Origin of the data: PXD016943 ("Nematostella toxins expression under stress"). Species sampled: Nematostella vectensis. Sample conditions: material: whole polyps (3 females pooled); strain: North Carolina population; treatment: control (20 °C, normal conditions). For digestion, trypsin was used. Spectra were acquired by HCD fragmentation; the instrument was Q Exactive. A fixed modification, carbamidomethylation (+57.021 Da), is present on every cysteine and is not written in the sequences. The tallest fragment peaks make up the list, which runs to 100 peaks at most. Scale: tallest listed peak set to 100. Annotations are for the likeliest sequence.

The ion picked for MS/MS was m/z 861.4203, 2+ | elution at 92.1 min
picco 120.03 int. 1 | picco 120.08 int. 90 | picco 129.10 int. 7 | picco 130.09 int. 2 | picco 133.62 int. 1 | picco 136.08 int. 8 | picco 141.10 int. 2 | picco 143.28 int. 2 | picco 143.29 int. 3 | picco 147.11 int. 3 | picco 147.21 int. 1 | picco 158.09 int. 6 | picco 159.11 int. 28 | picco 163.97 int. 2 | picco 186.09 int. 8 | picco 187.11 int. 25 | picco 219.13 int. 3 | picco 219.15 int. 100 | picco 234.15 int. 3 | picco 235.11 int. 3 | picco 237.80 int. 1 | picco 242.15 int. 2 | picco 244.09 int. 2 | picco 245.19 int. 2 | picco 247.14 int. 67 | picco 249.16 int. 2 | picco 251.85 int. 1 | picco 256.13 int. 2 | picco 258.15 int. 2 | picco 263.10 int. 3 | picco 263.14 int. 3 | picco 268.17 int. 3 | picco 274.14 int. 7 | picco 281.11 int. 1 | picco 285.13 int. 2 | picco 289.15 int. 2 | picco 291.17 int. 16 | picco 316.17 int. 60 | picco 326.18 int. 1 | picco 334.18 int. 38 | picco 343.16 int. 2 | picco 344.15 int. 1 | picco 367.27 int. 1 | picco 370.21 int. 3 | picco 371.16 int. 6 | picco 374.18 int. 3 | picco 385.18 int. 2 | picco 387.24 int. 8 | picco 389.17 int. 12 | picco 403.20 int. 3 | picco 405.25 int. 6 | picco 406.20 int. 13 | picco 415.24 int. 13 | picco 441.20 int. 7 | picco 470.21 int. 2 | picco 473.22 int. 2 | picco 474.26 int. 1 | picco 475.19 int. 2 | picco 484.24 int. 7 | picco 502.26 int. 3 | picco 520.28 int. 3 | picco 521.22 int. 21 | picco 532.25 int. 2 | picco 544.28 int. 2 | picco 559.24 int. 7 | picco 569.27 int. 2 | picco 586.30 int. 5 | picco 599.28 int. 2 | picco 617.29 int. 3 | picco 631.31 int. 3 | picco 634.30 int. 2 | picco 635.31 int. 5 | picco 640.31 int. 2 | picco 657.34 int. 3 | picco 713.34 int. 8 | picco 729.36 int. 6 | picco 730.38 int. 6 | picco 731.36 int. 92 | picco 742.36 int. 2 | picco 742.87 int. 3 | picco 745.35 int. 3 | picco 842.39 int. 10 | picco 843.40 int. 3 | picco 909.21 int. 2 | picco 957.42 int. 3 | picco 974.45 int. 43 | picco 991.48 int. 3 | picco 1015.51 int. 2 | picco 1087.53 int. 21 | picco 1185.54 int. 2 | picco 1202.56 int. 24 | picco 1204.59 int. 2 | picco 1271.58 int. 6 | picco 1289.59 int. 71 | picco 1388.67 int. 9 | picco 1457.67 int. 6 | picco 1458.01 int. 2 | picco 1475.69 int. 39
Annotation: 147.11 -> y1 +K, 234.15 -> y2 +S, 291.17 -> y3 +G, 406.20 -> y4 +D, 521.22 -> y5 +D, 634.30 -> y6 +I, 731.36 -> y7 +P, 974.45 -> y9 +NE, 1087.53 -> y10 +L, 1202.56 -> y11 +D, 1289.59 -> y12 +S, 1388.67 -> y13 +V, 1475.69 -> y14 +S, 247.14 -> b2 +FV, 334.18 -> b3 +S, 520.28 -> b5 +VS, 635.31 -> b6 +D, 991.48 -> b9 +LNE, 129.10 -> y1-H2O, 130.09 -> y1-NH3, 274.14 -> y3-NH3, 389.17 -> y4-NH3, 713.34 -> y7-H2O, 842.39 -> y8-H2O, 957.42 -> y9-NH3, 1185.54 -> y11-NH3, 1271.58 -> y12-H2O, 1457.67 -> y14-H2O, 316.17 -> b3-H2O, 415.24 -> b4-H2O, 617.29 -> b6-H2O, 730.38 -> b7-H2O, 219.15 -> a2, 159.11 -> int(VS-CO), 187.11 -> int(VS), 244.09 -> int(NE), 326.18 -> int(PID), 343.16 -> int(DLN), 344.15 -> int(IDD), 441.20 -> int(PIDD), 120.08 -> immonium F
Best match: FVSVSDLNEPIDDGSK
Confidence: 99%
Formula: C74H116N18O29
Calculated mass: 1720.8156 Da
Mass error: +6.1 ppm
Matched intensity: 84%
Source protein: Rab GDP dissociation inhibitor (NEMVEDRAFT_v1g163393, A7RW44)
Location: 384-399
Measured neutral mass: 1720.826 Da
Residues the ladder does not order: F1-V2, N8-E9